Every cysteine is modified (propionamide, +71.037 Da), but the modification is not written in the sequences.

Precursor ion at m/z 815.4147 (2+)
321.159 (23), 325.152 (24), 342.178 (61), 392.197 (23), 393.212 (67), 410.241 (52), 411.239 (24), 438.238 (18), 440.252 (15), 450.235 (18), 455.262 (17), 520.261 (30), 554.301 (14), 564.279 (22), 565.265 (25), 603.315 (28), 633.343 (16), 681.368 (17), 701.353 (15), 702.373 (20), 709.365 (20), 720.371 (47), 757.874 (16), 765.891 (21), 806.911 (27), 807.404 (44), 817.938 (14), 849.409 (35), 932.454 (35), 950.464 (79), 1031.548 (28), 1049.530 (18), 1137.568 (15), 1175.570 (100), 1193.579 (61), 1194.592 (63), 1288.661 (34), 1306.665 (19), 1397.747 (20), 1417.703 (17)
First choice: VNQIGS(-h2o)VTESIQACK (45%) or VNQIGS(-h2o)VTESLQACK (45%)
Leucine and isoleucine cannot be told apart here.
Measured neutral mass: 1628.815 Da
Fragment assignments under the best match: 321.159: y2 | 392.197: y3 | 520.261: y4 | 633.343: y5 | 720.371: y6 | 849.409: y7 | 950.464: y8 | 1049.530: y9 | 1175.570: y11 | 1288.661: y12 | 765.891: y14²⁺ | 342.178: b3 | 455.262: b4 | 932.454: y8-H2O | 325.152: b3-NH3 | 438.238: b4-NH3 | 564.279: b6-NH3 | 806.911: precursor-NH3²⁺

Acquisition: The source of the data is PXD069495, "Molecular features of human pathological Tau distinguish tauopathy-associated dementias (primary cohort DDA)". Organism(s): Homo sapiens. Sample conditions: material: cerebral cortex; clinical group: Alzheimer disease; extract: sarkosyl-insoluble fraction. Cleavage enzyme: trypsin. These spectra were measured on timsTOF Pro.